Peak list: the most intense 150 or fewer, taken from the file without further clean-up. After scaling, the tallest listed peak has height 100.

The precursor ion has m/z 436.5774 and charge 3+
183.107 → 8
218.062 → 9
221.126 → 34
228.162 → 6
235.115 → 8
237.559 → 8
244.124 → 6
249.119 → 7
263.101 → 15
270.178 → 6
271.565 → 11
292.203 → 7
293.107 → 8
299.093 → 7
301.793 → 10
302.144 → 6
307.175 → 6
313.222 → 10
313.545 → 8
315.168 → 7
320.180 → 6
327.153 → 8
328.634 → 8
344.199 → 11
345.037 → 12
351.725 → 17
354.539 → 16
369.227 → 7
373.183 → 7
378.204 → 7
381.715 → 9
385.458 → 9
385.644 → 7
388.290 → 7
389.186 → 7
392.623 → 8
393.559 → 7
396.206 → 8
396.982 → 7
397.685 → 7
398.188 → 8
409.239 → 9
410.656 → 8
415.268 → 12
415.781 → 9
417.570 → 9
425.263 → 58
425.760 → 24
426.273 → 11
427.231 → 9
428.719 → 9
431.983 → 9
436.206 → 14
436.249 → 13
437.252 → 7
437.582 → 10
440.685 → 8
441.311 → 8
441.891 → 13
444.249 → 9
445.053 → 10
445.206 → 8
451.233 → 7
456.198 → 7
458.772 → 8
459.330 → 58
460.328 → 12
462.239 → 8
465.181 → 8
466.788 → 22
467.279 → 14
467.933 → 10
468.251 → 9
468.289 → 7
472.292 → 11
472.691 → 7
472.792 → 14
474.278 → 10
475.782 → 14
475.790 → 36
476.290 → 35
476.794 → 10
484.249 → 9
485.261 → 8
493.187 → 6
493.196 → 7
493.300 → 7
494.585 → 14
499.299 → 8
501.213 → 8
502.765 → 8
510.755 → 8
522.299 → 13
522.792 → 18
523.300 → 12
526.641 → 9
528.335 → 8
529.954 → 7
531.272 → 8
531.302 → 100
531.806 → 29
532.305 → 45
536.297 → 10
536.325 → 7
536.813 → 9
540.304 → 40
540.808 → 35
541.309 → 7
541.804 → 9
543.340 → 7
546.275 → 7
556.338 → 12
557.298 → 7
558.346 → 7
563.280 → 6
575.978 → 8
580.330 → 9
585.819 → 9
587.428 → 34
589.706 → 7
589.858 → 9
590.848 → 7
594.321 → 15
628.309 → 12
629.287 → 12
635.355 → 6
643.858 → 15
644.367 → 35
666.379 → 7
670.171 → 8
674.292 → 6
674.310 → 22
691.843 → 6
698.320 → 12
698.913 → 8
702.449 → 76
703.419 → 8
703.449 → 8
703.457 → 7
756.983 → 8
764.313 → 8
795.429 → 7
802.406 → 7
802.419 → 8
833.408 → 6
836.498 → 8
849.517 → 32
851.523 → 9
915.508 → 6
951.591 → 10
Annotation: 388.290 = y3+ | 459.330 = y4+ | 587.428 = y5+ | 702.449 = y6+ | 351.725 = y6++ | 849.517 = y7+ | 425.263 = y7++ | 475.790 = y8++ | 540.304 = y9++ | 466.788 = y8-H2O++ | 467.279 = y8-NH3++ | 531.302 = y9-H2O++ | 313.222 = internal AKL | 315.168 = internal DKA | 476.290 = y8++ isotope | 476.794 = y8++ 2nd isotope | 531.806 = y9-H2O++ isotope | 540.808 = y9++ isotope | 541.309 = y9++ 2nd isotope | 703.449 = y6+ isotope | 703.457 = y6+ isotope
Candidate peptides:
  EVETFDKAKLK, almost certain, 99%
Monoisotopic mass: 1306.7133 Da; Share of listed intensity explained: 34%; Bond coverage: 7 of 10; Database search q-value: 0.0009

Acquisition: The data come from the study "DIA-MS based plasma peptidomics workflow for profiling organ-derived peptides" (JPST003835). Sample source (organism): Mus musculus. Sample conditions: material: kidney; extract: endogenous peptide extract. Digestion: none; peptides measured without protease treatment. Instrument used: timsTOF HT.